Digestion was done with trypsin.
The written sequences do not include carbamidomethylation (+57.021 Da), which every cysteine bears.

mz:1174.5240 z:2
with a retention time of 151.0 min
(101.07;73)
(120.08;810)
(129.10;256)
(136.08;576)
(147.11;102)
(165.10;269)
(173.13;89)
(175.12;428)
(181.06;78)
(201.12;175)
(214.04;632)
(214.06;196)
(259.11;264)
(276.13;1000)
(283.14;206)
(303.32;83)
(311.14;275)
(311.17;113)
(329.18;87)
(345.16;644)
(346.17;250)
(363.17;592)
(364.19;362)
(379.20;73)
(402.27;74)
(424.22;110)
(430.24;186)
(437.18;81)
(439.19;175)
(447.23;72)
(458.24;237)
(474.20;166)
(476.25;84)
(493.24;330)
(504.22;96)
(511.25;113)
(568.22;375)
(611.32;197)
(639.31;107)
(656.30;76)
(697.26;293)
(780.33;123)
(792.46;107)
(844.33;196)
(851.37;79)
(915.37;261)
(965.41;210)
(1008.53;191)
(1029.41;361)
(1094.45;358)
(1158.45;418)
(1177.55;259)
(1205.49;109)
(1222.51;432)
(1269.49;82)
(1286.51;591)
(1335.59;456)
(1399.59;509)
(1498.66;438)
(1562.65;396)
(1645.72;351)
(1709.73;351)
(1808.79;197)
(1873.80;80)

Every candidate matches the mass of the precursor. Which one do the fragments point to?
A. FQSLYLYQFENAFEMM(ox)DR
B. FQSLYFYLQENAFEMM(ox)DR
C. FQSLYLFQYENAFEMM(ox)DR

The answer is B. Count of matched b and y ions: 13 for A, 16 for B and 13 for C.

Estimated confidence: fairly high
Alternative assignments: FQSLYFYLQENAFEM(ox)MDR - very low
Fragment annotation (top candidate):
m/z 175.12: y1
m/z 437.18: y3
m/z 568.22: y4
m/z 697.26: y5
m/z 844.33: y6
m/z 915.37: y7
m/z 1029.41: y8
m/z 1158.45: y9
m/z 1286.51: y10
m/z 1399.59: y11
m/z 1562.65: y12
m/z 1709.73: y13
m/z 276.13: b2
m/z 363.17: b3
m/z 476.25: b4
m/z 639.31: b5
m/z 504.22: y4-64
m/z 851.37: y7-64
m/z 965.41: y8-64
m/z 1094.45: y9-64
m/z 1222.51: y10-64
m/z 1269.49: y10-17
m/z 1335.59: y11-64
m/z 1498.66: y12-64
m/z 1645.72: y13-64
m/z 1808.79: y14-64
m/z 259.11: b2-17
m/z 345.16: b3-18
m/z 458.24: b4-18
m/z 611.32: a5
m/z 173.13: int(SL-28)
m/z 201.12: int(SL)
m/z 283.14: int(YF-28)
m/z 311.14: int(YF)
m/z 311.17: int(QSL-18)
m/z 329.18: int(QSL)
m/z 346.17: int(SLY-18)
m/z 364.19: int(SLY)
m/z 424.22: int(LYF)
m/z 474.20: int(YFY)
m/z 511.25: int(SLYF)
m/z 101.07: immonium Q
m/z 120.08: immonium F
m/z 136.08: immonium Y